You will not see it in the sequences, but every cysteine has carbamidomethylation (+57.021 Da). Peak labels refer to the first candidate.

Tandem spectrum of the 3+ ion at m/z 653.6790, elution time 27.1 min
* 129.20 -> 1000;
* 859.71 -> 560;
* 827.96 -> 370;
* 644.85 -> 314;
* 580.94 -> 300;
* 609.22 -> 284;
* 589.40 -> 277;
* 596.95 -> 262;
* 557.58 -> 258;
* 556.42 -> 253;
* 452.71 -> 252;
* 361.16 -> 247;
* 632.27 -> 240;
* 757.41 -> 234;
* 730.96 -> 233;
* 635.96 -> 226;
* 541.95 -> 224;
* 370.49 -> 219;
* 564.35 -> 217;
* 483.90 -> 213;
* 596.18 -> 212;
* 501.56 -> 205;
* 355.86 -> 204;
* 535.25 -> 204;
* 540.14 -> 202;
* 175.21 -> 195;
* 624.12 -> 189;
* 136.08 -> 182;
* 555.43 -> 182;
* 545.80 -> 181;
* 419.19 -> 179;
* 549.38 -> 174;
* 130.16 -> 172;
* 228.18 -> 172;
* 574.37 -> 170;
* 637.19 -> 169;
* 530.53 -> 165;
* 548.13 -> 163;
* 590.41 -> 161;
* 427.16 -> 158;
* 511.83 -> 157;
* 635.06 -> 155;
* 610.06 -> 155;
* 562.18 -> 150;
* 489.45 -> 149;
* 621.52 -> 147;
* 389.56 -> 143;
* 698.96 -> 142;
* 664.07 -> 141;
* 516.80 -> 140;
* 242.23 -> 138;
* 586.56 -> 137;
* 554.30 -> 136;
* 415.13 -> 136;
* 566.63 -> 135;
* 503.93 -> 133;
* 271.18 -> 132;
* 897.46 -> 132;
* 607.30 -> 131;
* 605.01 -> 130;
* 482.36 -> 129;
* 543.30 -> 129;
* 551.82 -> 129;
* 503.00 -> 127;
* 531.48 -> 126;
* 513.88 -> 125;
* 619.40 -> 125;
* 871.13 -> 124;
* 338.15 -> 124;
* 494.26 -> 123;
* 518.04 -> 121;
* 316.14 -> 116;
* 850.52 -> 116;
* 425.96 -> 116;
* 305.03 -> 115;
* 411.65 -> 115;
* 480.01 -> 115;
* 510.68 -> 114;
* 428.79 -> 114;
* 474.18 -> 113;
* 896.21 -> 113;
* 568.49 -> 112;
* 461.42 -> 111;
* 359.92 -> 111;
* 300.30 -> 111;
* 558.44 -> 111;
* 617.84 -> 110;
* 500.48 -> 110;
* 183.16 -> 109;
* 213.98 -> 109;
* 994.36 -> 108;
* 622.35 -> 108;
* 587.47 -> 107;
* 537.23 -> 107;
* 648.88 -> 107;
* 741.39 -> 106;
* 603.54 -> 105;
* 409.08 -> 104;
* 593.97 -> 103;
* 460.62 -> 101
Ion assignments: y1 (175.21) | y14²⁺ (644.85) | y18²⁺ (859.71) | b2 (242.23) | b4 (427.16) | b7 (757.41) | a3 or y2-H2O (271.18)
Candidates:
* QLGKSRSASAAIGGMSPANR	45%
* another sequence or form	55%
Precursor neutral mass: 1958.015 Da

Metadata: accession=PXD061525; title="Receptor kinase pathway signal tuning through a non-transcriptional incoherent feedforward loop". The sample under study is from Arabidopsis thaliana. Sample details: treatment: CLE45 peptide; material: seedlings; dose: 20 nM; time: 2 h treatment; extract: anti-GFP immunoprecipitate, MAKR5 gel band 60-100 kDa. Digestion protease: trypsin. Measured on Orbitrap Fusion. Fragment masses are of low resolution, good to about 0.5 m/z.